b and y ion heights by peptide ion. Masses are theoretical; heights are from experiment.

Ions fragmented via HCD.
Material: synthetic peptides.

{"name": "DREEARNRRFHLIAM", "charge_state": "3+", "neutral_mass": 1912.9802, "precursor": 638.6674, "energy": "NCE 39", "MZ": [150.058, 221.095, 272.135, 334.180, 379.183, 401.178, 436.204, 447.264, 514.255, 530.221, 579.322, 592.306, 601.258, 692.891, 731.391, 821.933, 887.492, 1043.593], "ab": [100, 68, 30, 6, 32, 27, 28, 6, 23, 82, 18, 18, 10, 47, 9, 22, 12, 8], "label": ["y1", "y2", "b2", "y3", "b6(2+)", "b3", "b7(2+)", "y4", "b8(2+)", "b4", "y9(2+)", "b9(2+)", "b5", "y11(2+)", "y6", "y13(2+)", "y7", "y8"]}

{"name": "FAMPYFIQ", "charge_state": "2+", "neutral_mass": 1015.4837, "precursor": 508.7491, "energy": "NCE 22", "MZ": [147.076, 219.113, 260.160, 667.345, 757.338, 870.422], "ab": [100, 14, 29, 20, 20, 21], "label": ["y1", "b2", "y2", "y5", "b6", "b7"]}

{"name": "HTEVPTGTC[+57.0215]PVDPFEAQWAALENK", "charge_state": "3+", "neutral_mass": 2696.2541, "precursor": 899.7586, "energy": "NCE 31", "MZ": [131.081, 147.113, 239.114, 261.156, 333.166, 361.677, 368.156, 390.198, 412.201, 467.225, 503.282, 564.278, 574.320, 645.357, 665.325, 696.317, 702.351, 722.347, 823.394, 831.436, 857.925, 959.495, 983.425, 1030.532, 1159.574, 1179.546, 1294.573, 1306.643, 1403.695, 1518.722, 1538.694, 1714.844], "ab": [3, 16, 25, 45, 3, 2, 27, 28, 12, 100, 32, 4, 38, 44, 11, 3, 15, 13, 22, 38, 3, 14, 54, 27, 17, 15, 27, 9, 36, 14, 2, 5], "label": ["y2(2+)", "y1", "b2", "y2", "b6(2+)", "b7(2+)", "b3", "y3", "b8(2+)", "b4", "y4", "b5", "y5", "y6", "b6", "b13(2+)", "y12(2+)", "b7", "b8", "y7", "y15(2+)", "y8", "b9", "y9", "y10", "b11", "b12", "y11", "y12", "y13", "b14", "y15"]}

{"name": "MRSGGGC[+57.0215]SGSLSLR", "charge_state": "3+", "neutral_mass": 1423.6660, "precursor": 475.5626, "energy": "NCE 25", "MZ": [175.119, 244.663, 273.626, 288.149, 288.179, 288.203, 353.642, 360.206, 375.235, 397.158, 425.668, 440.221, 469.184, 488.319, 489.224, 546.245, 575.351, 632.373, 647.320, 706.276, 719.405, 793.308, 850.329, 937.361], "ab": [17, 10, 8, 7, 7, 11, 19, 7, 91, 8, 8, 5, 9, 70, 9, 67, 59, 100, 13, 41, 86, 15, 11, 10], "label": ["y1", "y4(2+)", "b6(2+)", "b2", "y5(2+)", "y2", "b7(2+)", "y7(2+)", "y3", "b8(2+)", "b9(2+)", "y8(2+)", "b10(2+)", "y4", "b5", "b6", "y5", "y6", "y13(2+)", "b7", "y7", "b8", "b9", "b10"]}

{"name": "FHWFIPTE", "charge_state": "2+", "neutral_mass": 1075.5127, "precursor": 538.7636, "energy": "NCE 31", "MZ": [148.060, 249.108, 285.135, 346.161, 366.187, 414.713, 459.245, 465.229, 465.237, 471.214, 618.282, 731.366, 828.419, 929.467], "ab": [45, 43, 88, 100, 1, 2, 3, 1, 1, 84, 70, 67, 2, 2], "label": ["y1", "y2", "b2", "y3", "b5(2+)", "b6(2+)", "y4", "y7(2+)", "b7(2+)", "b3", "b4", "b5", "b6", "b7"]}

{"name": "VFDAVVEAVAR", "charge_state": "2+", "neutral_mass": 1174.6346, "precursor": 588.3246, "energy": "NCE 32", "MZ": [175.119, 246.156, 247.144, 273.156, 322.690, 345.224, 362.171, 372.224, 407.743, 416.262, 433.208, 532.277, 538.790, 545.304, 631.345, 644.373, 743.441, 760.388, 814.478, 831.425, 929.505, 930.493, 1076.573], "ab": [8, 7, 29, 1, 1, 6, 49, 1, 1, 22, 33, 9, 1, 37, 1, 100, 45, 1, 34, 1, 95, 27, 13], "label": ["y1", "y2", "b2", "y5(2+)", "y6(2+)", "y3", "b3", "y7(2+)", "y8(2+)", "y4", "b4", "b5", "y10(2+)", "y5", "b6", "y6", "y7", "b7", "y8", "b8", "y9", "b9", "y10"]}